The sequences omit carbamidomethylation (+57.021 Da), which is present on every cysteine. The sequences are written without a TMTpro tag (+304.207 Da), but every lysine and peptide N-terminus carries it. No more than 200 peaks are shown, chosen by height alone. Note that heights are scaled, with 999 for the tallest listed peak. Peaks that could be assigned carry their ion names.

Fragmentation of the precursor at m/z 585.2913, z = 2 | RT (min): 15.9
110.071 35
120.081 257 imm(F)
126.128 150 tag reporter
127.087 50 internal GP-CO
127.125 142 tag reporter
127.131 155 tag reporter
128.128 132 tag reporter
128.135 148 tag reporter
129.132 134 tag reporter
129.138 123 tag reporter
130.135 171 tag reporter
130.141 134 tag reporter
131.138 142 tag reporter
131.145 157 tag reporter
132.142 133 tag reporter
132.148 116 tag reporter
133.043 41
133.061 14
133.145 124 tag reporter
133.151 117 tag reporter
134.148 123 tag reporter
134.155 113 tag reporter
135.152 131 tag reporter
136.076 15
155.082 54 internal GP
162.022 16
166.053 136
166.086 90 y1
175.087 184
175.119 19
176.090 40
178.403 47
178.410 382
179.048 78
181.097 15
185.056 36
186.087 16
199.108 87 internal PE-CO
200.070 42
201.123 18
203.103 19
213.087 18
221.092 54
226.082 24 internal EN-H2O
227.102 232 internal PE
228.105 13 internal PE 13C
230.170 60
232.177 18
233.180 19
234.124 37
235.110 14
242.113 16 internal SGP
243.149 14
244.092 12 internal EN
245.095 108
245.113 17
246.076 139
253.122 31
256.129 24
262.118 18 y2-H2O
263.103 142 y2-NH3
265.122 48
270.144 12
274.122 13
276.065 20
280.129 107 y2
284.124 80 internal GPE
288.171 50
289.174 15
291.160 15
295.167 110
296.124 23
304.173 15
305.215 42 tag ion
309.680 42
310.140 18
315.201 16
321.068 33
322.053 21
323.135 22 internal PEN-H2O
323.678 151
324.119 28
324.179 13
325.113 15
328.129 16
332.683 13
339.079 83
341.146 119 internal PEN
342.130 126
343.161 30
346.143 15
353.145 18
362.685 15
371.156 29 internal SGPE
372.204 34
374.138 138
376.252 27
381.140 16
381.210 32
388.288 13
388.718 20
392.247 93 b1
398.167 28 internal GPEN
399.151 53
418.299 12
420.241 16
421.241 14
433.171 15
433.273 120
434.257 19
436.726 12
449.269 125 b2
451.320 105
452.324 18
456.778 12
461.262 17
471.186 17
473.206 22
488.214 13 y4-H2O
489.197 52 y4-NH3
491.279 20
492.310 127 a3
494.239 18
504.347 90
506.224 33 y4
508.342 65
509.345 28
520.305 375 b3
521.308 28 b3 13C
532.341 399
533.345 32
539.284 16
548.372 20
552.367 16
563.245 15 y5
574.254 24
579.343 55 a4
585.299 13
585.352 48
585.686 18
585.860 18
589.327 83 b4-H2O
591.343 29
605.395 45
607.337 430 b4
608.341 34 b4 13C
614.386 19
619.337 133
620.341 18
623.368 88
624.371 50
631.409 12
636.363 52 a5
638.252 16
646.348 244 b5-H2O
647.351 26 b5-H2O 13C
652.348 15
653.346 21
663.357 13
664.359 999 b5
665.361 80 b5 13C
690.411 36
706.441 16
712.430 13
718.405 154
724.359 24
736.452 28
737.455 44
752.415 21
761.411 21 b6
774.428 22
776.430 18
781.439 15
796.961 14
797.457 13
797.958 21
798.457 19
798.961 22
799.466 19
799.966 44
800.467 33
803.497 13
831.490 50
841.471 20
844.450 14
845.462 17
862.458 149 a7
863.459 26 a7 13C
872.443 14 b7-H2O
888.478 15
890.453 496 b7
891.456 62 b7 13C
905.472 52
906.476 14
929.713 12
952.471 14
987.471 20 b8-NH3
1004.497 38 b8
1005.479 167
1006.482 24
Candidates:
- SGASGPENF	99%
PTMs: only the fixed ones
Formula: C44[13C]7H77N11[15N]2O18
Theoretical neutral mass: 1168.5685 Da
Precursor mass error: -0.4 ppm
Share of listed intensity explained: 57%
Bonds covered: 8 of 8
Protein match: Talin-1 (TLN1, Q9Y490)
Residues: 455-463
Organism: Homo sapiens
Measured neutral mass: 1168.568 Da
Residues the ladder does not order: none

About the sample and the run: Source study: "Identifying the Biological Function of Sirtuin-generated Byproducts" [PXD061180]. This one is from Homo sapiens. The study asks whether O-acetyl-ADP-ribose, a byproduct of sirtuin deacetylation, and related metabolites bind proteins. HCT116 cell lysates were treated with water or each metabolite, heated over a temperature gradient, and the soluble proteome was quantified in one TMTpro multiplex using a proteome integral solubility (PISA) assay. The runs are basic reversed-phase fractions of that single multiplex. Conditions of this sample: strain: HCT116; material: cell lysate; extract: soluble fraction after 48-58 °C heat gradient; multiplexed treatments: water control, O-acetyl-ADP-ribose, ADP-ribose, nicotinamide, NAD, AMP (1 mM each). Protease used: trypsin. Acquisition: HCD on Orbitrap Fusion Lumos.